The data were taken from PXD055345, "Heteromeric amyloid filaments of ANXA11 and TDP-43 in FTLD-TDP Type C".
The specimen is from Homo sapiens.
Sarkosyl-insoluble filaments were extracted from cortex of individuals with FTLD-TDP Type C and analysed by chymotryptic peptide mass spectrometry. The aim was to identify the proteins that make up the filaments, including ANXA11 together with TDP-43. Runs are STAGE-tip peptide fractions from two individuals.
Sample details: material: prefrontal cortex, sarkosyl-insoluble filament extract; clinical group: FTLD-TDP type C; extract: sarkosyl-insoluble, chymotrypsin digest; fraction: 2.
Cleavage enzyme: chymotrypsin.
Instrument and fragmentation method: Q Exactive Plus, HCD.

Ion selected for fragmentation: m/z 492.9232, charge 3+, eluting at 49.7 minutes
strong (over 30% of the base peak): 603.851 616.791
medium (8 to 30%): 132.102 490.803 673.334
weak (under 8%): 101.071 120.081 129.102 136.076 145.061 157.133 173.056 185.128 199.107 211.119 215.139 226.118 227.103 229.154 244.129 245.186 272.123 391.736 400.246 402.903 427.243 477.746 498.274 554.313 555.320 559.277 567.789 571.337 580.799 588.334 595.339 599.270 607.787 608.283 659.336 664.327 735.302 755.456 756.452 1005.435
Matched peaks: y1 at 132.102; y2 at 245.186; b5 at 427.243; b6 at 498.274; b10²⁺ at 477.746; b11²⁺ at 559.277; b12²⁺ at 616.791; b13²⁺ at 673.334; b2-NH3 at 211.119; b12-H2O²⁺ at 607.787; b12-NH3²⁺ at 608.283; b13-H2O²⁺ at 664.327; imm Q at 101.071; imm Y at 136.076
Potential peptides: {"ARGAAAGQRDYDLL": "90%"}
Modified residues: none | Formula: C62H101N21O21 | Error: -0.2 ppm | Intensity explained: 54% | Bonds covered: 6 of 13 | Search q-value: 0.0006 | Protein match: Thioredoxin reductase 2, mitochondrial (TXNRD2, Q9NNW7) | Location: 30-43 | Measured neutral mass: 1475.748 Da